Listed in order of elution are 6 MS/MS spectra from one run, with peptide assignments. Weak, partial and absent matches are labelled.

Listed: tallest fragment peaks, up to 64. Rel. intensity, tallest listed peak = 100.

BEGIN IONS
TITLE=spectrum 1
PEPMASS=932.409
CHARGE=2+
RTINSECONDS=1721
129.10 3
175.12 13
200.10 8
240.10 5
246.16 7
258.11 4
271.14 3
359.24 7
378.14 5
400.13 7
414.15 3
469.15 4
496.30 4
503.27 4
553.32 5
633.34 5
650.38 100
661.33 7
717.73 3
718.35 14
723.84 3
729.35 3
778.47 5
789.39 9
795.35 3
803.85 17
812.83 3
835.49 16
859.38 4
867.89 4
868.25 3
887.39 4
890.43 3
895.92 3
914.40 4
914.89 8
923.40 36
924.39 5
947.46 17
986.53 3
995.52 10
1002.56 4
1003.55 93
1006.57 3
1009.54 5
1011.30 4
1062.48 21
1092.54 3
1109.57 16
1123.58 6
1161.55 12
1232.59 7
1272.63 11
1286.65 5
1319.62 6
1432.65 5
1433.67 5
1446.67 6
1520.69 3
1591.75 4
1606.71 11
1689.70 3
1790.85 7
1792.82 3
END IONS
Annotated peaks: 175.12 -> y1 +R; 246.16 -> y2 +A; 359.24 -> y3 +L; 496.30 -> y4 +H; 553.32 -> y5 +G; 650.38 -> y6 +P; 778.47 -> y7 +K; 835.49 -> y8 +G; 995.52 -> y9 +C[Carbamidomethyl]; 1109.57 -> y10 +N; 1272.63 -> y11 +Y; 1446.67 -> y12 +C[Propionamide]; 723.84 -> y12++; 1606.71 -> y13 +C[Carbamidomethyl]; 803.85 -> y13++; 867.89 -> y14++ +Q; 258.11 -> b2 +EQ; 1689.70 -> b14; 633.34 -> y6-NH3; 1092.54 -> y10-NH3; 795.35 -> y13-NH3++; 859.38 -> y14-NH3++; 240.10 -> b2-H2O; 400.13 -> b3-H2O; 1011.30 -> b7-H2O; 923.40 -> parent-H2O++
Sequences that fit:
  EQC[Carbamidomethyl]C[Propionamide]YNC[Carbamidomethyl]GKPGHLAR (prob. 90%)
Species: Homo sapiens; Observed mass: 1862.803 Da

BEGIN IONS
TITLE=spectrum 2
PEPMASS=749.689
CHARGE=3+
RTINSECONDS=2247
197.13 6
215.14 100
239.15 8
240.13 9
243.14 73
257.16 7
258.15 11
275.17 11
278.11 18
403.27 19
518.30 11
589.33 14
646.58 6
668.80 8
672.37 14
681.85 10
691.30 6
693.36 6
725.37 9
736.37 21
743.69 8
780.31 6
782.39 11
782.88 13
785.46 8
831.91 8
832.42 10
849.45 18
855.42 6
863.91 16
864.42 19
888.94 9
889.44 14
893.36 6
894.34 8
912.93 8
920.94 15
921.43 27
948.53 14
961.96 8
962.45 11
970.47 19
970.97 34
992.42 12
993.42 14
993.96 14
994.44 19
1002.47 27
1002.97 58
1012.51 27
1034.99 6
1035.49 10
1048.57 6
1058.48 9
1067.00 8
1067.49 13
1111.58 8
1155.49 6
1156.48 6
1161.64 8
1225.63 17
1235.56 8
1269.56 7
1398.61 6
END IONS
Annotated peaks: 275.17 -> y2 +QK; 403.27 -> y3 +K; 518.30 -> y4 +D; 589.33 -> y5 +A; 736.37 -> y6 +M[Oxidation]; 849.45 -> y7 +I; 1012.51 -> y8 +Y; 1111.58 -> y9 +V; 1225.63 -> y10 +N; 681.85 -> y11++ +H; 725.37 -> y12++ +S; 782.39 -> y13++ +N; 863.91 -> y14++ +Y; 921.43 -> y15++ +N[Deamidated]; 1002.97 -> y16++ +Y; 1067.49 -> y17++ +E; 243.14 -> b2 +LE; 1398.61 -> b11; 257.16 -> y2-H2O; 258.15 -> y2-NH3; 672.37 -> y6-CH4SO; 785.46 -> y7-CH4SO; 832.42 -> y7-NH3; 948.53 -> y8-CH4SO; 693.36 -> y12-CH4SO++; 855.42 -> y14-NH3++; 889.44 -> y15-CH4SO++; 912.93 -> y15-NH3++; 970.97 -> y16-CH4SO++; 993.96 -> y16-H2O++; 994.44 -> y16-NH3++; 1035.49 -> y17-CH4SO++; 1058.48 -> y17-H2O++; 691.30 -> b11-NH3++; 215.14 -> a2; 743.69 -> parent-H2O+++; 278.11 -> internal-YN; 782.88 -> y13++ iso1; 864.42 -> y14++ iso1
Sequences that fit:
  LEYN[Deamidated]YNSHNVYIM[Oxidation]ADKQK (prob. 80%)
  LEYNYN[Deamidated]SHNVYIM[Oxidation]ADKQK (prob. 20%)
Species: Aequorea victoria; Observed mass: 2246.045 Da

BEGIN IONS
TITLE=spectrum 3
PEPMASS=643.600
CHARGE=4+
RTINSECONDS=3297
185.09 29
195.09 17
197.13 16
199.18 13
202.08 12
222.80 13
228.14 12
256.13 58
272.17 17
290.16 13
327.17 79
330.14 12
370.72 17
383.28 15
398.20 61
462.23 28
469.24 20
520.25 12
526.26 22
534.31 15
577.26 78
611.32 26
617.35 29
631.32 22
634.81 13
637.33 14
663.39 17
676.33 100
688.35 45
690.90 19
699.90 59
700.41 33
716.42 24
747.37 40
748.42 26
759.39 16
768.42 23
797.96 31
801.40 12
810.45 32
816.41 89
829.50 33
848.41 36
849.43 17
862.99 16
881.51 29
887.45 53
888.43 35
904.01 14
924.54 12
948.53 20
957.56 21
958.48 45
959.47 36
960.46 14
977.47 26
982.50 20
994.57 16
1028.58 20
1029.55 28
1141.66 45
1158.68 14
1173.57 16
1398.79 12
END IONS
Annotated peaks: 462.23 -> y4; 577.26 -> y5 +D; 676.33 -> y6 +V; 747.37 -> y7 +A; 848.41 -> y8 +T; 977.47 -> y9 +E; 1173.57 -> y11 +PV; 383.28 -> b3 +ILR; 768.42 -> b7; 881.51 -> b8 +L; 1028.58 -> b9 +F; 1141.66 -> b10 +L; 1398.79 -> b12 +KE; 699.90 -> b12++; 748.42 -> b13++ +P; 797.96 -> b14++ +V; 948.53 -> b17++ +ETA; 690.90 -> b12-H2O++; 904.01 -> b16-H2O++; 199.18 -> a2
Sequences that fit:
  ILRPGGC[Propionamide]LFLKEPVETAVDNNSK (prob. 65%)
Observed mass: 2570.371 Da

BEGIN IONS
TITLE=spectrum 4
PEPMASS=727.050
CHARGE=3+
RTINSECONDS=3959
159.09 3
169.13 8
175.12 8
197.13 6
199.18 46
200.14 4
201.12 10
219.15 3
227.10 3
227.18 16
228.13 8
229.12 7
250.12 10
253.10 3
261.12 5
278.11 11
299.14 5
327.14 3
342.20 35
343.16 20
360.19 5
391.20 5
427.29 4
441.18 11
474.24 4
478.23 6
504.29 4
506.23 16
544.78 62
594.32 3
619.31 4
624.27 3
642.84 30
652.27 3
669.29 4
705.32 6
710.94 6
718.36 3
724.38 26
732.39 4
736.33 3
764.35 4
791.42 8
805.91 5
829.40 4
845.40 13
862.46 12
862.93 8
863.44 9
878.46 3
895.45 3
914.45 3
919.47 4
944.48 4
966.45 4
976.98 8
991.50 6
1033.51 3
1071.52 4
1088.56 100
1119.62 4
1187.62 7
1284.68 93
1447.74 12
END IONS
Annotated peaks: 175.12 -> y1 +R; 504.29 -> y4 +SNK; 791.42 -> y6 +C[Propionamide]L; 862.46 -> y7 +A; 991.50 -> y8 +E; 1088.56 -> y9 +P; 544.78 -> y9++; 1187.62 -> y10 +V; 594.32 -> y10++; 1284.68 -> y11 +P; 642.84 -> y11++; 1447.74 -> y12 +Y; 724.38 -> y12++; 805.91 -> y13++ +Y; 862.93 -> y14++ +N; 919.47 -> y15++ +I; 976.98 -> y16++ +D; 227.18 -> b2 +II; 342.20 -> b3 +D; 732.39 -> b6 +INY; 895.45 -> b7 +Y; 1071.52 -> y9-NH3; 199.18 -> a2; 169.13 -> internal-PV-CO; 197.13 -> internal-PV; 200.14 -> internal-IN-CO; 201.12 -> internal-LS; 227.10 -> internal-PE; 228.13 -> internal-IN; 229.12 -> internal-ID; 250.12 -> internal-NY-CO; 261.12 -> internal-YP; 278.11 -> internal-NY; 299.14 -> internal-YY-CO; 327.14 -> internal-YY; 343.16 -> internal-DIN; 360.19 -> internal-YPV; 391.20 -> internal-INY; 441.18 -> internal-NYY; 506.23 -> internal-DINY
Sequences that fit:
  IIDINYYPVPEAC[Propionamide]LSNKR (prob. 75%)
Observed mass: 2178.128 Da

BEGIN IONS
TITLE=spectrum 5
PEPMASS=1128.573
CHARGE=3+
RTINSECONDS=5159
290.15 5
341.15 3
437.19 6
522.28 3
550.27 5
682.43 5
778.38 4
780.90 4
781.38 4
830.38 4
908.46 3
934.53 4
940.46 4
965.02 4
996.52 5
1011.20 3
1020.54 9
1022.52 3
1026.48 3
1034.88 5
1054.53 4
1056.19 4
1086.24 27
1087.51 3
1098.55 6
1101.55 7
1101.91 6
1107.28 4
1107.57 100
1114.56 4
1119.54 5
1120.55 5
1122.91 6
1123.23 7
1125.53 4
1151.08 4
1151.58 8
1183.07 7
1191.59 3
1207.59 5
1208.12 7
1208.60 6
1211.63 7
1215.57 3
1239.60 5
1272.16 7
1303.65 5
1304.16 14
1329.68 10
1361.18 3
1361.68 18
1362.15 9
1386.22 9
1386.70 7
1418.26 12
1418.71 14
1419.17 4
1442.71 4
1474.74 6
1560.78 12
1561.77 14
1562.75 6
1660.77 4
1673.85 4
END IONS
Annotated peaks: 682.43 -> y6; 996.52 -> y19++; 1183.07 -> y22++ +EED; 1239.60 -> y23++ +L; 1303.65 -> y24++ +K; 1361.18 -> y25++ +D; 290.15 -> b3 +AFA; 437.19 -> b4 +M[Oxidation]; 550.27 -> b5 +I; 778.38 -> b7 +ID; 1151.08 -> y22-CH4SO++; 522.28 -> a5; 1122.91 -> parent-NH3+++; 1151.58 -> y22-CH4SO++ iso1; 1304.16 -> y24++ iso1
Sequences that fit:
  AFAM[Oxidation]IIDKLEEDISSSM[Oxidation]TNSTAASRPPVTLR (prob. 40%)
Observed mass: 3382.697 Da

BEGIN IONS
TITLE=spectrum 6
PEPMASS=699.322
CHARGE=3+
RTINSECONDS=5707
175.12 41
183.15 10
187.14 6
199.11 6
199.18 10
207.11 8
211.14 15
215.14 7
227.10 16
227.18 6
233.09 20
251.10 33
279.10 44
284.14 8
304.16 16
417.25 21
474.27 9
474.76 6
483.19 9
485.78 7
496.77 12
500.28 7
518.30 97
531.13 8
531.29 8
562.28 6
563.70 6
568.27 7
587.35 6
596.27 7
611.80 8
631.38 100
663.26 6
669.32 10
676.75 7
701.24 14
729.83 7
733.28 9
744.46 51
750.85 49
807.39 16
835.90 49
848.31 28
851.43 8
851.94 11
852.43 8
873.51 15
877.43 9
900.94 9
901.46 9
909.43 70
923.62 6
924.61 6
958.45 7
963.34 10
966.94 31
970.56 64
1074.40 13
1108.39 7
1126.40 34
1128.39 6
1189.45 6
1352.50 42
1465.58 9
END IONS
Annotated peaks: 175.12 -> y1 +R; 304.16 -> y2 +E; 417.25 -> y3 +L; 518.30 -> y4 +T; 631.38 -> y5 +I; 744.46 -> y6 +I; 873.51 -> y7 +E; 970.56 -> y8 +P; 485.78 -> y8++; 611.80 -> y10++ +D[Cation:Na]D; 669.32 -> y11++ +D; 750.85 -> y12++ +Y; 807.39 -> y13++ +I; 835.90 -> y14++ +G; 909.43 -> y15++ +F; 966.94 -> y16++ +D; 279.10 -> b2 +YD; 483.19 -> b4 +FG; 596.27 -> b5 +I; 1126.40 -> b9; 1352.50 -> b11 +PE; 1465.58 -> b12 +I; 500.28 -> y4-H2O; 1108.39 -> b9-H2O; 251.10 -> a2; 568.27 -> a5; 187.14 -> internal-IT-CO; 199.11 -> internal-PE-CO; 199.18 -> internal-II-CO; 215.14 -> internal-IT; 227.10 -> internal-PE; 227.18 -> internal-II; 531.13 -> internal-YDD[Cation:Na]D
Sequences that fit:
  YDFGIYDDDPEIITLER with a sodium ion in place of a proton (+21.982 Da) (unlocalised) (prob. 90%)
Species: Homo sapiens; Observed mass: 2094.944 Da

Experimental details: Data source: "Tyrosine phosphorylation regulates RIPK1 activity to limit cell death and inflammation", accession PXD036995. Taxon: Homo sapiens. Conditions of this sample: strain: HEK293T; material: cells; genotype: overexpression of Flag-tagged human RIPK1; treatment: anti-Flag pull-down of Flag-RIPK1; extract: anti-Flag immunoprecipitate, in-gel tryptic digest. The protease used was trypsin. Acquired on Orbitrap Fusion with HCD.